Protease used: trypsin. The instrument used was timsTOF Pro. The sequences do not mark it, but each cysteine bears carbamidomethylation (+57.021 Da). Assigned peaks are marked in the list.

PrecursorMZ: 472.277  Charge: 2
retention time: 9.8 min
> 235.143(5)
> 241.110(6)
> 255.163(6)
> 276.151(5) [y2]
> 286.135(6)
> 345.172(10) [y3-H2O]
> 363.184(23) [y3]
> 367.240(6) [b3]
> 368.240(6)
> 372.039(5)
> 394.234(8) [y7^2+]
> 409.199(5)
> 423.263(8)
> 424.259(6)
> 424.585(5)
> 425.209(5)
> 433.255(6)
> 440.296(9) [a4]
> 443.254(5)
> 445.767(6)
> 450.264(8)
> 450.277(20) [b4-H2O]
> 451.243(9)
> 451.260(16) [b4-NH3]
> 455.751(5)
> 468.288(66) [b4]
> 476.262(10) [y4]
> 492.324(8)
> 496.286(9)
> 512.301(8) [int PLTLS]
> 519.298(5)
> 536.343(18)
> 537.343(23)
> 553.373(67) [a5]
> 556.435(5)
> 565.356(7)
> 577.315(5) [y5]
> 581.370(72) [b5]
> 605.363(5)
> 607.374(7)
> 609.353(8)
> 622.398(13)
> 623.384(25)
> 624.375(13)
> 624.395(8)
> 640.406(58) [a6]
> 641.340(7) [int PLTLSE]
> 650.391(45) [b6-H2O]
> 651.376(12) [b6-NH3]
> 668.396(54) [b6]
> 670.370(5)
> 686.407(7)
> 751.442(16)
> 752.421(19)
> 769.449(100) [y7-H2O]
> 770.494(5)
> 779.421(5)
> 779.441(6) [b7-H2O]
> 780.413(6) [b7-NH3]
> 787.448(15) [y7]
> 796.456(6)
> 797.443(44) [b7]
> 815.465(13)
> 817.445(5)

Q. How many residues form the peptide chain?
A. Residue count: 8.

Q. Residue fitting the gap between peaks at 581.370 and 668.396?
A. The peaks are 87.026 apart, matching serine (S) with residue mass 87.032.

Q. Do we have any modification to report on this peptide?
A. The answer is no.

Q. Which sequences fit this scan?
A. RPLTLSEK (secure, 99%)

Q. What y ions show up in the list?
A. y2, y3, y4, y5 and y7.

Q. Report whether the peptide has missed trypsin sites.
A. None were missed.

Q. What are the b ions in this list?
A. b3, b4, b5, b6 and b7.

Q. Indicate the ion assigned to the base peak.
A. Ion: y7-H2O. m/z: 769.449. Corresponds to the last 7 residues (PLTLSEK), charge 1+ after loss of water.